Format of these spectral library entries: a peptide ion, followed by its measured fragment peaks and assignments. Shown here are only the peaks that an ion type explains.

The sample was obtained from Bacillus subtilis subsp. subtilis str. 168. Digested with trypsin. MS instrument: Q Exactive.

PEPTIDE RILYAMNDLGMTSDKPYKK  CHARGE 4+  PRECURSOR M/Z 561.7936
104.053: 63 "imm. M"
127.087: 20 "b2-NH3 2+"
129.102: 62 "y1-H2O"
130.087: 23 "y1-NH3"
136.076: 42 "imm. Y"
143.119: 12 "int LG-CO"
147.113: 41 "y1"
171.113: 5 "int LG"
175.090: 4 "int AM-CO"
201.124: 18 "int DL-CO"
203.083: 4 "int AM"
229.119: 4 "int DL"
230.077: 21 "int ND"
261.124: 6 "int PY"
270.193: 5 "b2"
275.206: 5 "y2"
290.116: 4 "int GMT"
355.281: 5 "a3"
361.118: 9 "int MND"
383.278: 27 "b3"
389.218: 5 "int KPY"
400.183: 7 "int NDLG"
518.345: 5 "a4"
535.323: 20 "y4"
546.341: 53 "b4"
577.798: 5 "y10 2+"
589.382: 25 "a5"
617.378: 100 "b5"
748.418: 17 "b6"
865.477: 11 "y7"
966.523: 17 "y8"
977.478: 13 "b8"
978.480: 14 "b8 isotope"
1154.576: 11 "y10"
Assignment confidence: 99%

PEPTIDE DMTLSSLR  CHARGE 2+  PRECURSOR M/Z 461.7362
104.053: 10 "imm. M"
158.093: 6 "y1-NH3"
175.119: 35 "y1"
187.144: 30 "int TL-CO"
197.129: 22 "int TL-H2O"
201.124: 15 "int LS"
215.139: 23 "int TL"
219.080: 100 "a2"
247.075: 34 "b2"
288.203: 6 "y2"
330.112: 16 "b3-H2O"
348.121: 6 "b3"
375.236: 14 "y3"
445.239: 5 "y4-NH3"
575.351: 45 "y5"
676.398: 76 "y6"
Assignment confidence: 99%